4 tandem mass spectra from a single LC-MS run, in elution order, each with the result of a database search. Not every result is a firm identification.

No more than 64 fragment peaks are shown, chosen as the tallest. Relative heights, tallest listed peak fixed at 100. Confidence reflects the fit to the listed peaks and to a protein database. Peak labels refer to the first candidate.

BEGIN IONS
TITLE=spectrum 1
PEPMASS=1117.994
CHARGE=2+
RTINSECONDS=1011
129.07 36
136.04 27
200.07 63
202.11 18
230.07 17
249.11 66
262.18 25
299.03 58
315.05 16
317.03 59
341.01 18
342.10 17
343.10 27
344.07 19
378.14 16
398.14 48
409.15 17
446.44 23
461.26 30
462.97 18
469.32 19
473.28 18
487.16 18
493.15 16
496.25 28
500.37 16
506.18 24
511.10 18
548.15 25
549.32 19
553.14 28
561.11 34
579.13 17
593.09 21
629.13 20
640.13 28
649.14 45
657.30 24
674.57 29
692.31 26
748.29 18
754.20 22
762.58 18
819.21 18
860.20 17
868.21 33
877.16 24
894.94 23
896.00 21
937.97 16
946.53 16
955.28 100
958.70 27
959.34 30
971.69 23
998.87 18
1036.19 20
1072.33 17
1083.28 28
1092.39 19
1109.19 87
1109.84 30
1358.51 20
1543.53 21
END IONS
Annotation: [(129.07, "y1-H2O"), (249.11, "a2"), (262.18, "y2"), (409.15, "y3"), (496.25, "y4"), (506.18, "b4"), (553.14, "y5"), (593.09, "b5"), (640.13, "y6"), (692.31, "b6"), (754.20, "y7"), (860.20, "b8-NH3"), (868.21, "y8"), (877.16, "b8"), (955.28, "y9"), (1083.28, "y10"), (1109.19, "precursor-H2O++"), (1358.51, "y13"), (1543.53, "y15")]
Peptide call: YLNN[Deamidated]SVANSSTQSNNSGSFDK
Certainty: 0.60
Not ruled out: YLN[Deamidated]NSVANSSTQSNNSGSFDK (0.35)
Too few site-determining ions to place the modification firmly.

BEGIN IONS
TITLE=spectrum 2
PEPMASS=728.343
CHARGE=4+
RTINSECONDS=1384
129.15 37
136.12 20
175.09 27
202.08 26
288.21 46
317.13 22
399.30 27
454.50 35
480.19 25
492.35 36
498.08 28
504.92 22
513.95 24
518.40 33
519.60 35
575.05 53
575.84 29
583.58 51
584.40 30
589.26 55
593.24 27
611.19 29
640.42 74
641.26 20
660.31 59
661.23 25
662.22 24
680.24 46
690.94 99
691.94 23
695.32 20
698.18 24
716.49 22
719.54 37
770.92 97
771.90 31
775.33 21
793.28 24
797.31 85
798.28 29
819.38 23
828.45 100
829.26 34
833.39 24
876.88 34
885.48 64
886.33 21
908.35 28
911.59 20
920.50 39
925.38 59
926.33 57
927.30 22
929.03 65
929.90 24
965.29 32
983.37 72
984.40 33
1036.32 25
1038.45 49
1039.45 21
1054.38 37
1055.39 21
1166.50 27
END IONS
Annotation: [(175.09, "y1"), (288.21, "y2"), (399.30, "y7++"), (480.19, "b4-H2O"), (492.35, "b9++"), (498.08, "b4"), (518.40, "y4"), (589.26, "y5"), (593.24, "b5-H2O"), (611.19, "b5"), (640.42, "y11++"), (660.31, "y6"), (661.23, "y6 13C"), (680.24, "b6-H2O"), (690.94, "y12++"), (698.18, "b6"), (770.92, "y13++"), (793.28, "b7-H2O"), (797.31, "y7"), (798.28, "y7 13C"), (819.38, "y14-H2O++"), (828.45, "y14++"), (885.48, "y15++"), (908.35, "b8-H2O or y8-NH3"), (925.38, "y8"), (929.03, "y16++"), (983.37, "b9"), (984.40, "b9 13C"), (1036.32, "b10-H2O"), (1038.45, "y9"), (1039.45, "y9 13C"), (1054.38, "b10"), (1055.39, "b10 13C"), (1166.50, "y10")]
Peptide call: EC[Carbamidomethyl]AHLSLN[Deamidated]GASNDC[Carbamidomethyl]TLQLQHAATELR
Certainty: 0.98
Modifications: carbamidomethylation on C2, deamidation on N8 and carbamidomethylation on C14
Theoretical neutral mass: 2909.3396 Da
Cleavages seen: 19 of 25

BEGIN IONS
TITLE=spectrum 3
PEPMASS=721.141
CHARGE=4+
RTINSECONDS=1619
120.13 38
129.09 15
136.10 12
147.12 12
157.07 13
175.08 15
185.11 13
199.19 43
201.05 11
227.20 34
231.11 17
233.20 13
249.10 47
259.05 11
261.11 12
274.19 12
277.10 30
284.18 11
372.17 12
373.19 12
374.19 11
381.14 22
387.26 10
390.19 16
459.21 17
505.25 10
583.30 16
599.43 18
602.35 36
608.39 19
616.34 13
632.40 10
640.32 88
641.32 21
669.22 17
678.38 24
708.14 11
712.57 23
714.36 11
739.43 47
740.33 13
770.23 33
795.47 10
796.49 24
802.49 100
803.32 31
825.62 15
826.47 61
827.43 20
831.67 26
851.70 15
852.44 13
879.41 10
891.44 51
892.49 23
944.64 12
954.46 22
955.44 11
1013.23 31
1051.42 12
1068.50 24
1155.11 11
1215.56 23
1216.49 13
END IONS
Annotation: [(120.13, "immonium F"), (129.09, "y1-H2O"), (147.12, "y1"), (249.10, "a2"), (259.05, "b2-H2O"), (277.10, "b2"), (284.18, "y5++"), (372.17, "b3-H2O"), (390.19, "b3"), (459.21, "b4-H2O"), (678.38, "y6-NH3"), (714.36, "y19+++ or a7"), (770.23, "y21+++"), (795.47, "y14++"), (802.49, "y22+++"), (852.44, "y15++"), (891.44, "y8"), (892.49, "y8 13C"), (944.64, "y17++"), (1013.23, "y18++"), (1051.42, "b10"), (1155.11, "y21++")]
Peptide call: EFLSPPAN[Deamidated]HGQLLFTSLHPVQGHILK
Certainty: 0.50
Not ruled out: EFLSPPANHGQLLFTSLHPVQ[Deamidated]GHILK (0.30); EFLSPPANHGQLLFTSLHPVQGHILK at M+1 (0.05)

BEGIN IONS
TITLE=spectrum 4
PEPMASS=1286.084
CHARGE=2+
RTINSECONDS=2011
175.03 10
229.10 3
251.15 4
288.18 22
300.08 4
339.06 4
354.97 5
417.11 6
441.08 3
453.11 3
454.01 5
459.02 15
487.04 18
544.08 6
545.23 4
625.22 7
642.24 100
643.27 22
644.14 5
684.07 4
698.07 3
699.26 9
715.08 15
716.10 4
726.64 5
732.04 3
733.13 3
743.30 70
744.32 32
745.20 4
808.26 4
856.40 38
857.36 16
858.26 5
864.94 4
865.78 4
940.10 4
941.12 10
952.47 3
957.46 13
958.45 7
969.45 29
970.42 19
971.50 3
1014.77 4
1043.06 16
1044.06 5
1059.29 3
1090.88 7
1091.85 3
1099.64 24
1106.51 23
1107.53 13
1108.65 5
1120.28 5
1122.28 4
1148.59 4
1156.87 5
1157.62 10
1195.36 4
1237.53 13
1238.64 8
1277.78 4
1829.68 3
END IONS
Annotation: [(175.03, "y1"), (288.18, "y2"), (417.11, "y3"), (459.02, "a4"), (487.04, "b4"), (544.08, "b5"), (545.23, "y4"), (625.22, "y5-NH3"), (642.24, "y5"), (643.27, "y5 13C"), (698.07, "b7-NH3"), (715.08, "b7"), (716.10, "b7 13C"), (743.30, "y6"), (744.32, "y6 13C"), (856.40, "y7"), (857.36, "y7 13C"), (864.94, "y14++"), (940.10, "b9-NH3"), (952.47, "y8-NH3"), (957.46, "y16++"), (969.45, "y8"), (970.42, "y8 13C"), (1043.06, "y18++"), (1099.64, "y19++"), (1106.51, "y9"), (1107.53, "y9 13C"), (1120.28, "b10"), (1237.53, "y10"), (1238.64, "y10 13C")]
Peptide call: C[Pyro-carbamidomethyl]DDIGNGQNYDVMHLITPQELR
Certainty: 0.70

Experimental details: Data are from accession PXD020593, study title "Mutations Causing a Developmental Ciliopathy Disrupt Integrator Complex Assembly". The study's record names Drosophila melanogaster and Homo sapiens. The peptides come from proteins digested with trypsin. Data were collected on Orbitrap Fusion. Expect fragment mass errors of up to 0.5 m/z.